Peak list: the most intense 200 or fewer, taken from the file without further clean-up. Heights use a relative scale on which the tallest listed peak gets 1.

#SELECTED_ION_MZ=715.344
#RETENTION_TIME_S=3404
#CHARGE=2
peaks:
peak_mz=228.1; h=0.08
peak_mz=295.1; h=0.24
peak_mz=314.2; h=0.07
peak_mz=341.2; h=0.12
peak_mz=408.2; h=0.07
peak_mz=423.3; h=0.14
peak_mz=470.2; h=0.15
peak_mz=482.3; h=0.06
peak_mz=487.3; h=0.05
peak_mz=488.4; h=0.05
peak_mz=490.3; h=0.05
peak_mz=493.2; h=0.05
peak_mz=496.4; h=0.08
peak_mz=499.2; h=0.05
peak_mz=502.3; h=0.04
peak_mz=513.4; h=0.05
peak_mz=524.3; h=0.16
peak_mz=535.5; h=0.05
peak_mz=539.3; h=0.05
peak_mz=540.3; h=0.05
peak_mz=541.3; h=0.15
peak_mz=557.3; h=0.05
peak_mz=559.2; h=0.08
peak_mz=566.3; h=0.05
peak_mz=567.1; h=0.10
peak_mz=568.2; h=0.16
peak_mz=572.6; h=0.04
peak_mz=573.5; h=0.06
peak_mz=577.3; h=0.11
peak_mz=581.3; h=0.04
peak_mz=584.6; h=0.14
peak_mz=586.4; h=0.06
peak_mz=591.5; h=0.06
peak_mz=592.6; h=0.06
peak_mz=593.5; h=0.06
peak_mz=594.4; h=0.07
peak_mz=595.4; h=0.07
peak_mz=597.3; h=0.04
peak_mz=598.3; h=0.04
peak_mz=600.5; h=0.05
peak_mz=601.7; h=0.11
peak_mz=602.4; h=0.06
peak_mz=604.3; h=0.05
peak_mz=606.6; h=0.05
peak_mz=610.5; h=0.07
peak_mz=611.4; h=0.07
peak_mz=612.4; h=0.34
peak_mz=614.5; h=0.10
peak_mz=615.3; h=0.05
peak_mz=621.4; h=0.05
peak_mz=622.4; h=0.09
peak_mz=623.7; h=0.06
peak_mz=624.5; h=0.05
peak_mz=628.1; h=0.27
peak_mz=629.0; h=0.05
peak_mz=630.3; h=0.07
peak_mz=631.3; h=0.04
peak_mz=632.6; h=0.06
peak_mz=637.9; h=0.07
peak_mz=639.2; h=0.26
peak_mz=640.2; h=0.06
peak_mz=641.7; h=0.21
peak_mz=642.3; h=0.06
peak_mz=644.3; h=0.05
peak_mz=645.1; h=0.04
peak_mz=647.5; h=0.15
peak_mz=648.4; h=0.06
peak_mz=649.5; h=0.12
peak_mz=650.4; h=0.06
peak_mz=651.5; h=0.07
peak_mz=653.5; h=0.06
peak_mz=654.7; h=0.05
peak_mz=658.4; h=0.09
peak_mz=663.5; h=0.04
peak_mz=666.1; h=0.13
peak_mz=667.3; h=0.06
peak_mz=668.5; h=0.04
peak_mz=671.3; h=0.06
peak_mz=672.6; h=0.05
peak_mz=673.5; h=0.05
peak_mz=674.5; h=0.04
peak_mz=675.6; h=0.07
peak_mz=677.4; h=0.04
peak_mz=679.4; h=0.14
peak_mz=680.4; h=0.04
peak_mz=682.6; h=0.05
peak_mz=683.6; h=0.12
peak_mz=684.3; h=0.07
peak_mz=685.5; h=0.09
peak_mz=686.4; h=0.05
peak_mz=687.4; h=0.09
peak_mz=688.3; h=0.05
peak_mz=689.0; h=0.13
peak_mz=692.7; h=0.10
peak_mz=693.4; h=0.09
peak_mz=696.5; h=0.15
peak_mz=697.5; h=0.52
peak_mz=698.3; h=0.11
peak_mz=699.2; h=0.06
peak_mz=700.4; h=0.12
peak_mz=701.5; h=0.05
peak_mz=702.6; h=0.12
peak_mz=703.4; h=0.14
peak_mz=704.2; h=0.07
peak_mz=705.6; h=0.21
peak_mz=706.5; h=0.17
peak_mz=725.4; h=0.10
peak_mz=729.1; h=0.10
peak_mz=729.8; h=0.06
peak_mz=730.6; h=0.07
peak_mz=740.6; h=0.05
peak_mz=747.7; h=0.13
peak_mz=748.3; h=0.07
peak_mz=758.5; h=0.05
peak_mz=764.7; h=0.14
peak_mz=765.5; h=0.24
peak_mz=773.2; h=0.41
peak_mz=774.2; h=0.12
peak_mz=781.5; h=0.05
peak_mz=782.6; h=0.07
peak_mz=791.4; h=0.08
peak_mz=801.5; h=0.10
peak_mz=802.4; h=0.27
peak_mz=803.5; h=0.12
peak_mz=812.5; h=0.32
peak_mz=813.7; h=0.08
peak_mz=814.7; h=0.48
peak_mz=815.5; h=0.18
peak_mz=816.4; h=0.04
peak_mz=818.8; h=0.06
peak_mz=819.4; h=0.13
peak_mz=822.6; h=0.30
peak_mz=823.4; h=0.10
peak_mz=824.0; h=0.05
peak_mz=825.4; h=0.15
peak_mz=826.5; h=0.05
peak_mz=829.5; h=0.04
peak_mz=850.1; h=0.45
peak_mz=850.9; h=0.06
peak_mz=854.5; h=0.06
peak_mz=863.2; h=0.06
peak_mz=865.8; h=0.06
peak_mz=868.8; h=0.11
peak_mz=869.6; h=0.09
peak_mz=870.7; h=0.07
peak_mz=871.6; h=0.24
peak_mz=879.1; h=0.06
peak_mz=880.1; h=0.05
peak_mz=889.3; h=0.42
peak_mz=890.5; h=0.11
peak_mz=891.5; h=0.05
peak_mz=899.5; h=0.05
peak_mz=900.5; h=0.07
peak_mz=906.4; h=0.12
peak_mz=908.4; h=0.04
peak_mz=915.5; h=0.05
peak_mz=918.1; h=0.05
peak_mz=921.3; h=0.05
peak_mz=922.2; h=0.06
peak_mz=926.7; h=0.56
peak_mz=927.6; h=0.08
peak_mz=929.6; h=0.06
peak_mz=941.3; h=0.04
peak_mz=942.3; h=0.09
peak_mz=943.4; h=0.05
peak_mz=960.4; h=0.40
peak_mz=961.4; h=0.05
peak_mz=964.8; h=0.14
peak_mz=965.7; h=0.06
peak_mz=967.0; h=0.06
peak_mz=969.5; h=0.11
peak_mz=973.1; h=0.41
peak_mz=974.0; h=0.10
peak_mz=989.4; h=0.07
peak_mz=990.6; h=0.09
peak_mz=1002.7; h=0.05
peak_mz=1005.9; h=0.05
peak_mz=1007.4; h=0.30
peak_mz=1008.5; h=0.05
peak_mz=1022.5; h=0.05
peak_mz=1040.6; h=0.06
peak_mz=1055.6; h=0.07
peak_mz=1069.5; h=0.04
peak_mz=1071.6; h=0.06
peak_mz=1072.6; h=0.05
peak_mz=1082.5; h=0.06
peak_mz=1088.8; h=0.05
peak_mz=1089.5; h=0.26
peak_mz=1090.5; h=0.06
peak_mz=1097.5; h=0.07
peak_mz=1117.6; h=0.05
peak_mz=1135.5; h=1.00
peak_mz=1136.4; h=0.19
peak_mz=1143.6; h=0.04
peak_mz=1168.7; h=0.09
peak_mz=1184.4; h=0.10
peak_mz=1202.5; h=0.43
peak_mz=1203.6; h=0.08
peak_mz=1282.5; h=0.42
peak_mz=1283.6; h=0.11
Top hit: NILEASYDTKFE 99%
Modifications: none
Chemical formula: C64H96N14O23
Calculated mass: 1428.6773 Da
Share of listed intensity explained: 27%
Bonds covered: 11 of 11
Precursor neutral mass: 1428.673 Da
Stretches of unproven order: none
Ions assigned: 1135.5 is b_10; 1202.5 is y_10; 1282.5 is b_11; 889.3 is y_7; 960.4 is y_8; 1007.4 is b_9; 802.4 is y_6; 1089.5 is y_9; 639.2 is y_5; 295.1 is y_2; 1136.4 is b_10 iso1; 524.3 is y_4 or b_5-NH3; 541.3 is b_5; 470.2 is b_4; 423.3 is y_3; 906.4 is b_8; 803.5 is y_6 iso1; 341.2 is b_3; 890.5 is y_7 iso1; 1283.6 is b_11 iso1; 658.4 is y_11++; 942.3 is y_8-H2O; 228.1 is b_2; 791.4 is b_7; 1203.6 is y_10 iso1; 989.4 is b_9-H2O; 1090.5 is y_9 iso1; 640.2 is y_5 iso1; 1008.5 is b_9 iso1; 961.4 is y_8 iso1

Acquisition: Cleaved with trypsin. The mass spectrometer used was LTQ Orbitrap Velos, with CID as the fragmentation method. Expect fragment mass errors of up to 0.5 m/z.